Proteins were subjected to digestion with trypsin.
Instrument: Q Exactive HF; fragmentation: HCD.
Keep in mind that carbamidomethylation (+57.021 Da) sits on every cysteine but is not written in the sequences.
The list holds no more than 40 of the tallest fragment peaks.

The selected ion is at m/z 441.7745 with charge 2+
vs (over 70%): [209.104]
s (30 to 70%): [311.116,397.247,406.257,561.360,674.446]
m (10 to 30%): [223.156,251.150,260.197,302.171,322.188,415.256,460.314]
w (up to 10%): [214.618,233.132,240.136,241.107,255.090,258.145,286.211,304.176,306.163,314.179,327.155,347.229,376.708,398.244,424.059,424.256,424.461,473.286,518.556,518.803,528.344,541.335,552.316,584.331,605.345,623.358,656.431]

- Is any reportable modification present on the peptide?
  Yes: lactylation on K5.

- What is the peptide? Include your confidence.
  1) AHLTK[+72.0211]LK, 90%

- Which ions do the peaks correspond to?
  209.104 (b2); 223.156 (internal HL-CO); 251.150 (internal HL); 260.197 (y2); 302.171 (internal TK[+72.0211]); 304.176 (b3-H2O); 322.188 (b3); 397.247 (y6-H2O^2+); 406.257 (y6^2+); 415.256 (internal LTK[+72.0211]); 460.314 (y3); 528.344 (internal LTK[+72.0211]L); 552.316 (internal HLTK[+72.0211]); 561.360 (y4); 605.345 (b5-H2O); 623.358 (b5); 656.431 (y5-H2O); 674.446 (y5)

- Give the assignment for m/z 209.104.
  Peak at m/z 209.104, assigned b2: the first 2 residues (AH), charge 1+.

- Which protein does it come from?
  AF4/FMR2 family member 4 (AFF4, Q9UHB7), residues 293 to 299.

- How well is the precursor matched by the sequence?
  The error is +1.1 ppm, given a calculated m/z of 441.7740.

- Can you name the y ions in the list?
  y2, y3, y4, y5 and y6.